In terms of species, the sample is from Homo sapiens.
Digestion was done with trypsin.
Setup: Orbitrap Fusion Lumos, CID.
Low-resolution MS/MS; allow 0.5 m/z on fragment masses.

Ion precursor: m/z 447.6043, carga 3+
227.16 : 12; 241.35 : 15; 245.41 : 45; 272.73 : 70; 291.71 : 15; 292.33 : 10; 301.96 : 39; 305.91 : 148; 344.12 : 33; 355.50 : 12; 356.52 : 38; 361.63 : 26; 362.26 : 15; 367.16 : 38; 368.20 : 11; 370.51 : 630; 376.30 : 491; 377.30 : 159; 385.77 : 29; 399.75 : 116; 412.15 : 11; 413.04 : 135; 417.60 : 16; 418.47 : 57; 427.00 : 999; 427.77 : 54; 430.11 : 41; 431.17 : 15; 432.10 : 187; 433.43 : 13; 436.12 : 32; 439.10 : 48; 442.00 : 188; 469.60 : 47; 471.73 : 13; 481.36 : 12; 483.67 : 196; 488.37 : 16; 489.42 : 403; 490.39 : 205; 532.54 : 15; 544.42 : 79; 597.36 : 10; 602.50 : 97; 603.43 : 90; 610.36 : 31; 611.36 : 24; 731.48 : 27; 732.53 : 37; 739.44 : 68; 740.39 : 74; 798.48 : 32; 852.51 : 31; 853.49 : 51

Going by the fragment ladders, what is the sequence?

The precursor at m/z 447.6043, charge 3+, has a neutral mass of 1339.791 Da.

The y ladder begins at 19.018 (water plus a proton) and is read from the C-terminus:
y1 376.30: +357.28 = K(+229.16)
y2 489.42: +113.12 = L/I
y3 602.50: +113.08 = L/I
y4 731.48: +128.98 = E
Last y -> MH+ (whole peptide): 609.32 = an unassigned stretch

For the b series, read from the N-terminus and start from a proton (1.007):
b1 367.16: +366.15 = H with the terminal +229.16
b3 610.36: +243.20 = a gap that could be D + Q, or E + N, or G + W, or R + S
b4 739.44: +129.08 = E
b5 852.51: +113.07 = L/I
End of the b ladder to MH+ - H2O: 470.28 = a gap that could be K(+229.16) + L/I

The steps fix [TMT6plex]-H[gap 243.20]ELLK[TMT6plex], where a mass stands for residues that they leave open. Read L as L or I.

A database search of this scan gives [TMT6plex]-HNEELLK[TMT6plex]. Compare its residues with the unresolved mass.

- NE: calculated 243.086, observed 243.20
The peptide's calculated mass is 1339.787 Da.

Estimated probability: 0.99
Peak assignments: 376.30: y1+, 489.42: y2+, 245.41: y2++, 602.50: y3+, 301.96: y3++, 731.48: y4+, 367.16: b1+, 610.36: b3+, 305.91: b3++, 739.44: b4+, 370.51: b4++, 852.51: b5+, 427.00: b5++, 483.67: b6++, 442.00: prec-H2O+++, 368.20: b1+ M+1, 377.30: y1+ M+1